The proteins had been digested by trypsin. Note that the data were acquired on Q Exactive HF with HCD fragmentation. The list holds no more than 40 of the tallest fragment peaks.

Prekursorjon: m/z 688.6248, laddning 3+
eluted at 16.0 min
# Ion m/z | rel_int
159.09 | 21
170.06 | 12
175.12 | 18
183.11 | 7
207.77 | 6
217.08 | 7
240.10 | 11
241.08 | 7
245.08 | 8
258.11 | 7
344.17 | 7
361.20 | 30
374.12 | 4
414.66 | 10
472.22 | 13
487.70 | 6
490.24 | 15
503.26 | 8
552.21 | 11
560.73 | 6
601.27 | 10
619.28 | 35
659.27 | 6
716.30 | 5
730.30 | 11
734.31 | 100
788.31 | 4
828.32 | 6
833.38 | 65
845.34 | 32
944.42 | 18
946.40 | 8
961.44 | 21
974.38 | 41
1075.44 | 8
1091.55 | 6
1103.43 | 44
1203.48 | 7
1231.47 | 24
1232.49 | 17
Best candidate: WEREEDEEQVDEEWR (0.99)
PTMs: none
Formula: C87H122N24O35
Error: +1.0 ppm
Matched intensity: 83%
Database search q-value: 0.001
Measured neutral mass: 2062.853 Da
Residues the ladder does not order: W1-E4, E5-D6
Peak annotations: 159.09: imm. W; 175.12: y1; 217.08: int. ED-CO; 240.10: int. EQ-H2O; 245.08: int. ED; 258.11: int. EQ; 344.17: y2-NH3; 361.20: y2; 374.12: int. EED; 414.66: b6-NH3++; 472.22: y7-H2O++; 487.70: b7++; 490.24: y3; 552.21: b8++; 601.27: b4; 619.28: y4; 659.27: y10-NH3++; 716.30: y5-H2O; 734.31: y5; 788.31: y12-NH3++; 828.32: b6-NH3; 833.38: y6; 845.34: b6; 944.42: y7-NH3; 961.44: y7; 974.38: b7; 1075.44: a8; 1103.43: b8